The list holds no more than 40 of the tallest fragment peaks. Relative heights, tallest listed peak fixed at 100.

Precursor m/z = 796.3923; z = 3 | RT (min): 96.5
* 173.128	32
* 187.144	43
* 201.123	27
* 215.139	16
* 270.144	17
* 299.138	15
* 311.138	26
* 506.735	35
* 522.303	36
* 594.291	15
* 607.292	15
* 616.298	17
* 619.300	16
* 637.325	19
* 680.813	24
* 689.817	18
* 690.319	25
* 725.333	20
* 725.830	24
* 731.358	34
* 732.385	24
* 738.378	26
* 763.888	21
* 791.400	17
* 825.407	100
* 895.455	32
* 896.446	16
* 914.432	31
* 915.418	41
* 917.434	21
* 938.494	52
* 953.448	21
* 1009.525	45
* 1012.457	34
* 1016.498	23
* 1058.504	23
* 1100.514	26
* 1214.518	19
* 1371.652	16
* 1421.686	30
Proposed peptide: TLQGHGHWVNTM[+15.9949]ALSTDYALR
Probability: 0.99
Modifications: oxidation on M12
Molecular formula: C104H159N31O32S
Precursor error: +2.6 ppm
Share of listed intensity explained: 59%
Cleavages seen: 12 of 20
Protein: Notchless protein homolog 1 (NLE1, Q9NVX2)
Protein positions: 282-302
What each peak is: 173.13 [int LS-28] | 187.14 [a2] | 201.12 [int LS] | 215.14 [b2] | 522.30 [y4] | 594.29 [b6] | 607.29 [b11-18^2+] | 616.30 [b11^2+] | 637.33 [y5] | 680.81 [b12-18^2+] | 689.82 [b12^2+] | 690.32 [b12^2+ isotope] | 725.33 [b13^2+] | 725.83 [b13^2+ isotope] | 731.36 [b7] | 738.38 [y6] | 825.41 [y7] | 917.43 [b8] | 938.49 [y8] | 1009.53 [y9] | 1016.50 [b9] | 1371.65 [y12]

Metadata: The sample was prepared from Homo sapiens. Sample details: strain: LoVo. The sample was digested using trypsin. Fragment ions were generated by HCD.